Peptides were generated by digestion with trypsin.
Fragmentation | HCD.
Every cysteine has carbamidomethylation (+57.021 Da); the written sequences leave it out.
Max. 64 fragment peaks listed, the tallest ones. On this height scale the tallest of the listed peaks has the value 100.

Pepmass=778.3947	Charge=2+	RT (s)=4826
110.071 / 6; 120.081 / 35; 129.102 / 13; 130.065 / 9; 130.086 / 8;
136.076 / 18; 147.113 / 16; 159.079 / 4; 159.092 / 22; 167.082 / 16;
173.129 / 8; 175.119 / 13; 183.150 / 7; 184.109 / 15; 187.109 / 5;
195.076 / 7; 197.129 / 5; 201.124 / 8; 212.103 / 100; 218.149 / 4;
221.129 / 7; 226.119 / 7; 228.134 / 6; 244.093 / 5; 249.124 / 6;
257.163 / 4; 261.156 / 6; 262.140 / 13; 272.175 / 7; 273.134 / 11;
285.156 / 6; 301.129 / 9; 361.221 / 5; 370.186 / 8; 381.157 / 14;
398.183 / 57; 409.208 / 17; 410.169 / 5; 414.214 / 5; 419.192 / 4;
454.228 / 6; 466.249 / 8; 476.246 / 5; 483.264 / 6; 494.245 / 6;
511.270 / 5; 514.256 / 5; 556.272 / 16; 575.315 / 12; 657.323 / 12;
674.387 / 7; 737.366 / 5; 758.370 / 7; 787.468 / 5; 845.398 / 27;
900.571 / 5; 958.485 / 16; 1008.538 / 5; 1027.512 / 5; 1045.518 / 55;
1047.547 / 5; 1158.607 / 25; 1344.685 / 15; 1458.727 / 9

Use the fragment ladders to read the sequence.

The precursor sits at m/z 778.3947 with charge 2+, so the neutral mass is 1554.775 Da.

y series read C-terminus first; origin at water plus a proton (19.018):
y1 147.113: +128.095 = K
y2 262.140: +115.027 = D
y3 409.208: +147.068 = F
y4 556.272: +147.064 = F
y5 657.323: +101.051 = T
y6 758.370: +101.047 = T
y7 845.398: +87.028 = S
y8 958.485: +113.087 = L/I
y9 1045.518: +87.033 = S
y10 1158.607: +113.089 = L/I
y11 1344.685: +186.078 = W
y12 1458.727: +114.042 = N
What is left from the last y ion to MH+: 97.06 = P

Reading the b ions from the N-terminus, with a proton (1.007) as the start:
b2 212.103: +211.096 = a gap (could be N + P, in either order)
b3 398.183: +186.080 = W
b4 511.270: +113.087 = L/I

Answer: the peptide is PNWLSLSTTFFDK, with calculated mass 1554.772 Da. Note that the steps do not separate L from I.

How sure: 99%
Labelled peaks:
mz,ion
120.081,imm(F)
129.102,y1-H2O
130.086,y1-NH3
147.113,y1
159.092,imm(W)
173.129,int(LS-CO)
184.109,a2
195.076,b2-NH3
201.124,int(LS)
212.103,b2
221.129,int(TF-CO)
249.124,int(TF)
262.140,y2
273.134,int(NW-CO)
301.129,int(NW)
370.186,a3
381.157,b3-NH3
398.183,b3
409.208,y3
410.169,int(FFD)
414.214,int(NWL)
494.245,b4-NH3
511.270,b4
514.256,y9-H2O++
556.272,y4
657.323,y5
758.370,y6
845.398,y7
958.485,y8
1027.512,y9-H2O
1045.518,y9
1158.607,y10
1344.685,y11
1458.727,y12